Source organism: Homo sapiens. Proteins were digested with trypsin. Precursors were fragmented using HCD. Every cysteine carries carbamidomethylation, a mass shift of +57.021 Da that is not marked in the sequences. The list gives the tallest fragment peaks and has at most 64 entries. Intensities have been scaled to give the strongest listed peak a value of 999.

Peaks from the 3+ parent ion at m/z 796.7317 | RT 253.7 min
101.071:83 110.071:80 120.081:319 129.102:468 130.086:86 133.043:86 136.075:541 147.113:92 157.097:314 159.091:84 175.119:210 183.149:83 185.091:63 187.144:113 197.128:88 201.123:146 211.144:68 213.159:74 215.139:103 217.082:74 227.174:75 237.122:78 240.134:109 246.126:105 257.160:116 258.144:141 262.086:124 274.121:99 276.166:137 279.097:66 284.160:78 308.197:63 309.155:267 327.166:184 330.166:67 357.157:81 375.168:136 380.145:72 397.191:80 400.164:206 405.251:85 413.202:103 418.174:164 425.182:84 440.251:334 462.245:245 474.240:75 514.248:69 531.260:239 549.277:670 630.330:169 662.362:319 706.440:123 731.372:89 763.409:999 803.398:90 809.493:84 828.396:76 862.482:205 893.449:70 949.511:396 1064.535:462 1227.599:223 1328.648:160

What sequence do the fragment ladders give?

The precursor ion at m/z 796.7317 carries charge 3+, so its neutral mass is 2387.173 Da.

From a start of water plus a proton (19.018), the y ions read from the C-terminal end:
y1 175.119: +156.101 = R
y2 276.166: +101.047 = T
y3 462.245: +186.079 = W
y4 549.277: +87.032 = S
y5 662.362: +113.085 = L/I
y6 763.409: +101.047 = T
y7 862.482: +99.073 = V
y8 949.511: +87.029 = S
y9 1064.535: +115.024 = D
y10 1227.599: +163.064 = Y
y11 1328.648: +101.049 = T
Mass difference, last y ion to MH+: 1059.53 = an unassigned stretch

For the b series, read from the N-terminus and start from a proton (1.007):
b? 157.097: +156.090 = perhaps R, or G + V (order unknown)
b? 258.144: +101.047 = T
b? 418.174: +160.030 = C(+57.02)
b? 531.260: +113.086 = L/I
b? 630.330: +99.070 = V
b? 731.372: +101.042 = T

Joining the ladders at b 731.372 and y 1328.648: 329.17 = an unassigned stretch

Combined: [156.090 Da]TCLVT[329.17 Da]TYDSVTLSWTR. These steps give only the mass of each gap. Any L could be I.

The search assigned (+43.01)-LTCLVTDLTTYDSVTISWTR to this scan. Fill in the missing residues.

Gap 156.090 -> (+43.01)-L (156.090)
Gap 329.17 -> DLT (329.159)
Its calculated mass is 2387.168 Da, and the precursor gives 2387.173.

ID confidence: almost certain
Peak labels: {"y6": 763.409, "y4": 549.277, "immonium Y": 136.075, "a1": 129.102, "y9": 1064.535, "y8": 949.511, "y5": 662.362, "b1": 157.097, "y3": 462.245, "b4": 531.260, "y10": 1227.599, "y1": 175.119, "b3-H2O": 400.164, "y7": 862.482, "b5": 630.330, "b3": 418.174, "y11": 1328.648, "internal VT": 201.123, "b2": 258.144, "y2": 276.166, "internal TCL": 375.168, "internal TC": 262.086, "internal LT-CO": 187.144, "b2-H2O": 240.134, "internal CL-CO": 246.126, "internal LT": 215.139, "internal CL": 274.121, "b6": 731.372, "internal LT-H2O": 197.128, "immonium C(cam)": 133.043, "immonium W": 159.091, "internal TCL-H2O": 357.157, "b7-H2O": 828.396, "internal TCLV": 474.240, "internal LV": 213.159, "internal TD": 217.082, "internal TYD": 380.145, "internal TDL": 330.166, "internal YD": 279.097}